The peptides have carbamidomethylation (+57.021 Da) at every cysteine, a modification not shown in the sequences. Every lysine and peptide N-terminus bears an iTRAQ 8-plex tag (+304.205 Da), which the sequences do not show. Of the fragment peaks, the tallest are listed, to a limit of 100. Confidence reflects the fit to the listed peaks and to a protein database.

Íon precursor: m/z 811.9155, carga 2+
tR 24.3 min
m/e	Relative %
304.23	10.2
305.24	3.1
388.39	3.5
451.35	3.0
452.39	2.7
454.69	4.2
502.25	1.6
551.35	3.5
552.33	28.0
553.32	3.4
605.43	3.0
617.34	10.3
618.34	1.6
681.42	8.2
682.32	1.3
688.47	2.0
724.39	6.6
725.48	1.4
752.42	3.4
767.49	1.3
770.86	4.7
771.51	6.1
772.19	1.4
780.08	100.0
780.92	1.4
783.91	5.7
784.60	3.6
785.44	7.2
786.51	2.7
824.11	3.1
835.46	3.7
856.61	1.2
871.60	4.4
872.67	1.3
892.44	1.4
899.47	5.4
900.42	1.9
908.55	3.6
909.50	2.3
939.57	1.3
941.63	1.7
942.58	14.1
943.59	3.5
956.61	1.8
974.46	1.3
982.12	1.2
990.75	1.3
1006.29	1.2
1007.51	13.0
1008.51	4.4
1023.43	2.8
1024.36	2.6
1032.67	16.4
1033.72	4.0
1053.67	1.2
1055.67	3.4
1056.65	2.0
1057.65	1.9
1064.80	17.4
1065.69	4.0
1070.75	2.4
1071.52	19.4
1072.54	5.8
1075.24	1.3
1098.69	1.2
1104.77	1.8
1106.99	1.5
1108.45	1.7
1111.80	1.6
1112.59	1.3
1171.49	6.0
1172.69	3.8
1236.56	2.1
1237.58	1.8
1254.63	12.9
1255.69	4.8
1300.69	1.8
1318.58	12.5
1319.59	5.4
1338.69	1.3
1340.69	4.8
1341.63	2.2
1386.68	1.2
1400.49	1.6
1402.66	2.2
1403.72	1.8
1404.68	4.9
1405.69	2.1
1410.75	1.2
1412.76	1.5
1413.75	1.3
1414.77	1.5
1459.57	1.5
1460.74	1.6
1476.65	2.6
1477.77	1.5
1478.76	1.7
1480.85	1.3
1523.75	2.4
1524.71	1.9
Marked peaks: 451.35 -> y1, 552.33 -> y2, 871.60 -> y5, 942.58 -> y6, 1171.49 -> y8, 681.42 -> b3, 752.42 -> b4, 899.47 -> b5, 1071.52 -> b7, 553.32 -> y2 M+1, 682.32 -> b3 M+1, 872.67 -> y5 M+1, 900.42 -> b5 M+1, 943.59 -> y6 M+1, 1072.54 -> b7 M+1
Top hit: M[Oxidation]NDAFGDTK
How sure: 0.99
Lower-ranked matches: n/a
PTMs: oxidation on M1
Theoretical neutral mass: 1621.8231 Da
Share of listed intensity explained: 22%
Observed mass: 1621.816 Da

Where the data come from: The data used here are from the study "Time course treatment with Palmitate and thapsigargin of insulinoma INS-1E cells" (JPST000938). Species: Rattus rattus. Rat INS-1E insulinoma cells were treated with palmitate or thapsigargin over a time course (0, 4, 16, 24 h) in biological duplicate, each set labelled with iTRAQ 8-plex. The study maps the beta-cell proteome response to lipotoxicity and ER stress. Sample conditions: material: INS-1E insulinoma cells; strain: INS-1E. Proteolysis: trypsin. Instrument = LTQ Orbitrap Velos; fragmentation = CID. Fragments were measured at unit resolution, so match them within 0.5 m/z.